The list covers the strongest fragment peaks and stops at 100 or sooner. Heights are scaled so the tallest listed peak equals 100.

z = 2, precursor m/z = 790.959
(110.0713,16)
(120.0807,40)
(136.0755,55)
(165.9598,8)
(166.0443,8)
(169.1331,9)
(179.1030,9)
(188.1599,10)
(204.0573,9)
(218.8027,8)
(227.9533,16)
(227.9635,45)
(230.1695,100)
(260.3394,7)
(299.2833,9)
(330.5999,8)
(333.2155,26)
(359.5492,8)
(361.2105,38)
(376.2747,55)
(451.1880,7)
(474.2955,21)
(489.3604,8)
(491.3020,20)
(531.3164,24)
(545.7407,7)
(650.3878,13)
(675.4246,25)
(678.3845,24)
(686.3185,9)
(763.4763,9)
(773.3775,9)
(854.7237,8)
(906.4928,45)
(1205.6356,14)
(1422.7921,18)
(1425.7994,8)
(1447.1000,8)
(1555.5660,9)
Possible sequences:
1. (tmt)-MLGFIDLADK(tmt): 99%
Modifications: a TMT 6/10/11-plex tag on the N-terminus and a TMT 6/10/11-plex tag on K10
Theoretical neutral mass: 1579.9049 Da
Explained intensity: 58%
Backbone bonds with an ion: 7 of 9
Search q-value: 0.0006
Residues whose order the peaks leave open: I5-D6, L7-A8
Fragment assignments: y1+ (376.2747); y2+ (491.3020); y4+ (675.4246); b1+ (361.2105); b2+ (474.2955); b3+ (531.3164); b4+ (678.3845); b6+ (906.4928); b9+ (1205.6356); a1+ (333.2155); a4+ (650.3878); immonium F (120.0807); intact tag (230.1695)

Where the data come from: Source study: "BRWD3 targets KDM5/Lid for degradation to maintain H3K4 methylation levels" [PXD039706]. The sample was prepared from Drosophila melanogaster. The study asks how the Cul4-DDB1 substrate receptor BRWD3 controls H3K4 methylation in Drosophila. Anti-HA immunoprecipitates from embryos expressing BRWD3-HA and from Oregon-R control embryos (three biological replicates each) were TMT-labelled, pooled and analysed together to find BRWD3 interactors. The sample: material: embryos; time: 18-24 h after egg laying; extract: anti-HA immunoprecipitation; mixed conditions: BRWD3-HA IP and Oregon-R control IP, 3 replicates each. Proteins were proteolysed with trypsin. Instrument used: Orbitrap Fusion. Fragmentation used: HCD.